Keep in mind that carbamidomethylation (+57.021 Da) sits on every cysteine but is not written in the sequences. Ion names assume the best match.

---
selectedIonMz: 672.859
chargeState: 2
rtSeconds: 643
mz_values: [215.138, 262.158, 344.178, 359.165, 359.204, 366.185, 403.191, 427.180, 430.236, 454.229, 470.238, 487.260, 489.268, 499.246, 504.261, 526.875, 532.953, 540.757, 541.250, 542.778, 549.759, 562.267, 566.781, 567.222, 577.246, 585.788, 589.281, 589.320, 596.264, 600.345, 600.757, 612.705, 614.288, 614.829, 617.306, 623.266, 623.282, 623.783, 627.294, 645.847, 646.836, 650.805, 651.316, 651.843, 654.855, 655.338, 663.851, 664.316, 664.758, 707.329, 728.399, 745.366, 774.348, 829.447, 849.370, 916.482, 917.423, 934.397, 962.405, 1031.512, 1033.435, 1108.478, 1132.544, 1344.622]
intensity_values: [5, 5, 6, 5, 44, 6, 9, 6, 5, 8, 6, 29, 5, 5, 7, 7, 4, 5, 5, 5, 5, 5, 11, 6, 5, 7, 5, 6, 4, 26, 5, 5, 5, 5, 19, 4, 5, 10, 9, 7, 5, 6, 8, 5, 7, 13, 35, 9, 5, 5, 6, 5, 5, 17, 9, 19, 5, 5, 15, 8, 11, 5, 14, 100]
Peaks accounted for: {"y3": 359.204, "y4": 487.260, "y5": 600.345, "y6": 728.399, "y7": 829.447, "y8": 916.482, "y9": 1031.512, "y10": 1132.544, "y10^2": 566.781, "b6": 617.306, "b7": 745.366, "y4-17": 470.238, "a6": 589.320, "precursor-18^2": 663.851}
Proposed sequence: VLTDSTQIQPSR
Estimated confidence: confident
PTMs: none
Molecular formula: C56H97N17O21
Explained intensity: 38%
Bonds covered: 8 of 11
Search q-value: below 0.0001
Protein match: Protein JSN1 (JSN1, P47135)
Position in protein: 892-903
Neutral mass: 1343.703 Da

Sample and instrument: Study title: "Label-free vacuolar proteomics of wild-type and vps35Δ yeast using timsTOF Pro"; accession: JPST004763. Sample: Saccharomyces cerevisiae. Cleavage enzyme: trypsin. Spectra were acquired on timsTOF Pro.